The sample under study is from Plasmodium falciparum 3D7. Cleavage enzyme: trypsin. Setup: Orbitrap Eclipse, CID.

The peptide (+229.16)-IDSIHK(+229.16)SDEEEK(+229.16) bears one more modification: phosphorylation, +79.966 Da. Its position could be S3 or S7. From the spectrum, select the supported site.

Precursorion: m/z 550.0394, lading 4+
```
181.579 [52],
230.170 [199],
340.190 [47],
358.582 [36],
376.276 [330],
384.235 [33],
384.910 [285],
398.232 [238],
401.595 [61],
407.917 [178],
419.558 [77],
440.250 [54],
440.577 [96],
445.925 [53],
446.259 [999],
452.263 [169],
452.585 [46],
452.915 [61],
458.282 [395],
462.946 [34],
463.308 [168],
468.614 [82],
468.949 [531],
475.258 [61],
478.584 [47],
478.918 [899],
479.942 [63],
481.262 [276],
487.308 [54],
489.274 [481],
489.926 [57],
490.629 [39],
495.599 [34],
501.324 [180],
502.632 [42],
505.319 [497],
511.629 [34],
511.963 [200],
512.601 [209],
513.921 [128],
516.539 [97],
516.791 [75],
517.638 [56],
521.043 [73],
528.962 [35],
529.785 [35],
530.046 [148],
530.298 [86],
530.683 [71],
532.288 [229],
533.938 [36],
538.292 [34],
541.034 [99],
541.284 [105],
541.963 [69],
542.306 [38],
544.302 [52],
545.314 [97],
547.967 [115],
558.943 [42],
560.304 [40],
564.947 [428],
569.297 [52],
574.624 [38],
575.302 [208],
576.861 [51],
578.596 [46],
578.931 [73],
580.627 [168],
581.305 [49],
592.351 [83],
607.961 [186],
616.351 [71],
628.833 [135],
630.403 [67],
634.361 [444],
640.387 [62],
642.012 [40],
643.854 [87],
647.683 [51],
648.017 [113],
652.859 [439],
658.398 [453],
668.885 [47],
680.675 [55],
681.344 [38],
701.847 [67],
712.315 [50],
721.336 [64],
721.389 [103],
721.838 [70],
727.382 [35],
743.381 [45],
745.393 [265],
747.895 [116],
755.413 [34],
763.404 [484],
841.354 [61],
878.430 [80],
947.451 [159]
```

The residue carrying it is S7: (+229.16)-IDSIHK(+229.16)S(+79.97)DEEEK(+229.16). The fragment evidence, b6^3 at 384.910, b5^2 at 398.232 and b4 at 658.398, agrees with S7 but not with S3.

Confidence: 99%
Fragment matches:
376.276  y1
505.319  y2
634.361  y3
763.404  y4
878.430  y5
701.847  y7^2
513.921  y8^3
580.627  y10^3
458.282  b2
545.314  b3
658.398  b4
398.232  b5^2
576.861  b6^2
384.910  b6^3
440.577  b7^3
478.918  b8^3
564.947  b10^3
607.961  b11^3
487.308  y2-H2O
616.351  y3-H2O
745.393  y4-H2O
947.451  y6-H3PO4
652.859  y7-H3PO4^2
721.389  y8-H3PO4^2
640.387  b4-H2O
668.885  b8-H3PO4^2
630.403  a4
230.170  whole tag